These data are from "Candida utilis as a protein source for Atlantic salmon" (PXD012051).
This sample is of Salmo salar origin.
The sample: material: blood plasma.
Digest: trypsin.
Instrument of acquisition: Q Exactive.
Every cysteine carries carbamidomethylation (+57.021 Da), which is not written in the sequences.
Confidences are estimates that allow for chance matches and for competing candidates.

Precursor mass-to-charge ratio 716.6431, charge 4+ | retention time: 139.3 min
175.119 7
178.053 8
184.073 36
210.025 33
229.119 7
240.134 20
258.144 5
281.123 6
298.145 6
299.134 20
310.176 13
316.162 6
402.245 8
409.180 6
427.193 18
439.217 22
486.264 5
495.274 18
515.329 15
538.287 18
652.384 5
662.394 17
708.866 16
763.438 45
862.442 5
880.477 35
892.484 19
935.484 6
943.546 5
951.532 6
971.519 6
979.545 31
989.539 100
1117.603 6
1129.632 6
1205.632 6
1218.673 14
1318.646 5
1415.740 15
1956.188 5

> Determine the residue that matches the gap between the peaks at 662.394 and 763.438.
Difference 101.044, in line with threonine (T) (residue mass 101.048).

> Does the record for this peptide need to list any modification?
Yes, cyclisation to pyroglutamate on the N-terminus.

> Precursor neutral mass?
Evaluating 4 × (m/z − 1.00728) gives 2862.543 Da.

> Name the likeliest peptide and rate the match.
#1 (pyro)-QVVEVDKVVLGSLVPNSQPETFINIR [99%]

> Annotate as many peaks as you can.
y1 175.12; int. VE 229.12; int. LGS-H2O 240.13; int. LGS 258.14; int. PNS-H2O 281.12; int. PNS 299.13; b3 310.18; y3 402.25; int. PNSQ 427.19; b4 439.22; y8-H2O 2+ 486.26; y8 2+ 495.27; y4 515.33; b5 538.29; y5 662.39; y6 763.44; b8 880.48; y7 892.48; y8-H2O 971.52; b9 979.55; y8 989.54; y9 1117.60; b12-H2O 1218.67; y12 1415.74